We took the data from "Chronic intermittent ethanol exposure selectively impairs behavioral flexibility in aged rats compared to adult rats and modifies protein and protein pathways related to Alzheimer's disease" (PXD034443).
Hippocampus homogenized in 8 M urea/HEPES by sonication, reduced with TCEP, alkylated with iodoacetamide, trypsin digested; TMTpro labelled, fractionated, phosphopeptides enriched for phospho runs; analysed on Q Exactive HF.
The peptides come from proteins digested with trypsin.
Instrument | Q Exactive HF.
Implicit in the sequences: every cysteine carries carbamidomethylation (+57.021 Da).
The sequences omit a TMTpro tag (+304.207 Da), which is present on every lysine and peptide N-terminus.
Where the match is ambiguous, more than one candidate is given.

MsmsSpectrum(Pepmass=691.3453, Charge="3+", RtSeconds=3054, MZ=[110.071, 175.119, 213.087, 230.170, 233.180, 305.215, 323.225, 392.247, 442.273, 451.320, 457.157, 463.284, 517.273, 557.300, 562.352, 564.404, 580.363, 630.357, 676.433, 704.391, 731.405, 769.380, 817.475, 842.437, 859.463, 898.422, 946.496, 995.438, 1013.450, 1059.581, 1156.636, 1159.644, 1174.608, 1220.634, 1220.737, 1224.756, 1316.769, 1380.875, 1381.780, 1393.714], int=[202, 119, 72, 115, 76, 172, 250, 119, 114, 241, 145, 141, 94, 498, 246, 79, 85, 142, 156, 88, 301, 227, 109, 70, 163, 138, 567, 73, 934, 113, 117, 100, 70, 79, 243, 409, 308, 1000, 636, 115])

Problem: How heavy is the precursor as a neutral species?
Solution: M = (m/z − 1.00728) × 3 = 2071.014 Da.

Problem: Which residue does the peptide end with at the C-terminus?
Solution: Arginine, written R.

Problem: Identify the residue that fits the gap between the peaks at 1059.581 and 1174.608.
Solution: Gap of 115.027 observed, consistent with residue mass 115.027 for aspartate (D).

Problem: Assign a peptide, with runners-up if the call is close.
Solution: HDPDEDISQTIENVR, probability 0.99

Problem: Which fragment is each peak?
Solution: b6 (1013.450), y8 (946.496), b2 (557.300), y6 (731.405), b4 (769.380), imm H (110.071), intact tag (305.215), y7 (859.463), DPDE internal (457.157), y5 (630.357), b5 (898.422), y1 (175.119), b1 (442.273), y9 (1059.581), y4 (517.273), b6-H2O (995.438), DP internal (213.087), y10 (1174.608), y7-NH3 (842.437)

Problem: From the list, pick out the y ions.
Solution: y1, y4, y5, y6, y7, y8, y9 and y10.

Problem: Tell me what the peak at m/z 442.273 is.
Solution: Peak at m/z 442.273, assigned b1: the first residue (H), charge 1+.